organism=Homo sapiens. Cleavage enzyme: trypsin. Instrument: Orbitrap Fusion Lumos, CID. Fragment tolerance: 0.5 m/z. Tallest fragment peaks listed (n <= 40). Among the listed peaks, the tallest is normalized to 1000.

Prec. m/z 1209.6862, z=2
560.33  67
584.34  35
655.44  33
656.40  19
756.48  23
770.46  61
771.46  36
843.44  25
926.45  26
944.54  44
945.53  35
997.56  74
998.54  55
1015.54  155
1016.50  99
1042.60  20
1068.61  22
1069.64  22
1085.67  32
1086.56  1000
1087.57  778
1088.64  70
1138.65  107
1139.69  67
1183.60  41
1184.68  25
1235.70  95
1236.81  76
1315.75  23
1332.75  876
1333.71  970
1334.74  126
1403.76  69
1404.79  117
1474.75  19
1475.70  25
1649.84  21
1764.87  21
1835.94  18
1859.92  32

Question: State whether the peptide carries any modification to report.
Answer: Yes. Modification entry: a TMT 6/10/11-plex tag on the N-terminus and a TMT 6/10/11-plex tag on K21.

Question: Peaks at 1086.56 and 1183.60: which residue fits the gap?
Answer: Between the peaks lies a gap of 97.04, matching proline (P), for which the residue mass is 97.05.

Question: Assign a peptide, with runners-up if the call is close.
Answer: [TMT6plex]-SPAVATSTAAPPPPSSPLPSK[TMT6plex]
Reliability: confident, 99%

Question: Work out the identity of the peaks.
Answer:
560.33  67 y3
584.34  35 b4
655.44  33 none
656.40  19 none
756.48  23 b6
770.46  61 y5
771.46  36 y5 isotope
843.44  25 b7
926.45  26 b8-H2O
944.54  44 none
945.53  35 none
997.56  74 b9-H2O
998.54  55 none
1015.54  155 b9
1016.50  99 b9 isotope
1042.60  20 none
1068.61  22 b10-H2O
1069.64  22 none
1085.67  32 none
1086.56  1000 b10
1087.57  778 b10 isotope
1088.64  70 none
1138.65  107 y9
1139.69  67 y9 isotope
1183.60  41 b11
1184.68  25 b11 isotope
1235.70  95 y10
1236.81  76 y10 isotope
1315.75  23 y11-NH3
1332.75  876 y11
1333.71  970 none
1334.74  126 none
1403.76  69 y12
1404.79  117 none
1474.75  19 b14
1475.70  25 none
1649.84  21 none
1764.87  21 none
1835.94  18 none
1859.92  32 none

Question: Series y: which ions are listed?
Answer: y3, y5, y9, y10, y11 and y12.

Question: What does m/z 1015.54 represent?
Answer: The ion observed at m/z 1015.54 is b9. It represents the first 9 residues (SPAVATSTA), charge 1+.

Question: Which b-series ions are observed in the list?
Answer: b4, b6, b7, b9, b10, b11 and b14.